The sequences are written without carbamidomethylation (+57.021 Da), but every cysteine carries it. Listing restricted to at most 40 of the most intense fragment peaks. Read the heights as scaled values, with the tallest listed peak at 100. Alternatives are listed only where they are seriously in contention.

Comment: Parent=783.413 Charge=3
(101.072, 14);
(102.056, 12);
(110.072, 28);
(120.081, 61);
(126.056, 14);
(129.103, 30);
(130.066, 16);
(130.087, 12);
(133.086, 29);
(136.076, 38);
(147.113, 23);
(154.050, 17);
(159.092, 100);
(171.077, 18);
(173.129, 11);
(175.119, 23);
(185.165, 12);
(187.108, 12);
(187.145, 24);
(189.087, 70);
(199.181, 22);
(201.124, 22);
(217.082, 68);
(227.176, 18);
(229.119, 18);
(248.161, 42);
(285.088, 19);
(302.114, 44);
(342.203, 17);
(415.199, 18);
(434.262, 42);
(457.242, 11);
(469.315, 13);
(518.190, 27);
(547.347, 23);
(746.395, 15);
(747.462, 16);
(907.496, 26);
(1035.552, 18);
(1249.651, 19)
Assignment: SEWDILLK[+114.0429]DVQCSIISVTK
Est. probability: 99%
Other candidates: none
Modified residues: a diglycine remnant of ubiquitin on K8; Elemental formula: C103H170N26O34S; Backbone bonds with an ion: 11 of 18; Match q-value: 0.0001; Protein match: S-adenosylmethionine decarboxylase proenzyme (AMD1, P17707); Protein positions: 38-56; Species: Homo sapiens
Marked peaks:
101.072 immonium Q
102.056 immonium E
129.103 y1-H2O
130.087 y1-NH3
147.113 y1
159.092 immonium W
173.129 internal-SI-CO
187.108 internal-SV
189.087 a2
199.181 internal-IL-CO
201.124 internal-SI
217.082 b2
227.176 internal-IL
229.119 internal-DI
248.161 y2
302.114 internal-WD
342.203 internal-DIL
415.199 internal-WDI
434.262 y4
457.242 internal-K[+114.0429]DV
469.315 internal-LLK[+114.0429]
518.190 b4
547.347 y5
746.395 y12^2
747.462 y7
907.496 y8
1035.552 y9
1249.651 y11

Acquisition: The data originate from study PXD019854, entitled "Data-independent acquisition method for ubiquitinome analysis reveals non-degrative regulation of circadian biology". Biological source: Homo sapiens. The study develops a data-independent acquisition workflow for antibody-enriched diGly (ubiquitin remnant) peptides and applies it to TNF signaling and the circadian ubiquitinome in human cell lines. Conditions of this sample: strain: U2OS; material: cells; treatment: MG132 (proteasome inhibitor); dose: 10 µM; time: 4 h; medium: DMEM with 10% fetal bovine serum; extract: diGly (K-ε-GG) antibody enrichment; fraction: pool P2. Digested with trypsin. Spectra from Q Exactive, fragmentation method HCD.